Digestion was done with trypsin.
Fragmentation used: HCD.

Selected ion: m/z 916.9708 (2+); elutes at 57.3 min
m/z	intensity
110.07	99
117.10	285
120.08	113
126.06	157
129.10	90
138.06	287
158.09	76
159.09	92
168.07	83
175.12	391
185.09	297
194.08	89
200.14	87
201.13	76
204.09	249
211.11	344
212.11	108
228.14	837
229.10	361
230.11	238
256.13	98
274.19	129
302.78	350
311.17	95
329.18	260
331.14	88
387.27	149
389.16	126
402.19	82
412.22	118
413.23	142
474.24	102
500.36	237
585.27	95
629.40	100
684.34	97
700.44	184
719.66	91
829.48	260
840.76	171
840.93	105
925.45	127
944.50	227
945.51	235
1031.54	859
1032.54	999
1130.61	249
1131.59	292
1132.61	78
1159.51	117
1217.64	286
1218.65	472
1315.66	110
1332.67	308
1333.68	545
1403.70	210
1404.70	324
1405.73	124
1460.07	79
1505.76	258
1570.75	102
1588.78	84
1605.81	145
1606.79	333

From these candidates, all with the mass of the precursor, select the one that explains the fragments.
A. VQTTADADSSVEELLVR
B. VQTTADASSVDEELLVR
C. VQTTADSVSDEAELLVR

VQTTADSVSDEAELLVR (C). The counts of b and y ions that match are 11 for A, 11 for B and 16 for C.

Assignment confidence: secure, 99%
Fragment assignments:
175.12,y1
274.19,y2
387.27,y3
500.36,y4
629.40,y5
700.44,y6
829.48,y7
944.50,y8
1031.54,y9
1130.61,y10
1217.64,y11
1332.67,y12
1403.70,y13
1605.81,y15
228.14,b2
329.18,b3
158.09,y1-NH3
1588.78,y15-NH3
211.11,b2-NH3
311.17,b3-H2O
412.22,b4-H2O
200.14,a2
230.11,int. QT
945.51,y8 M+1
1032.54,y9 M+1
1404.70,y13 M+1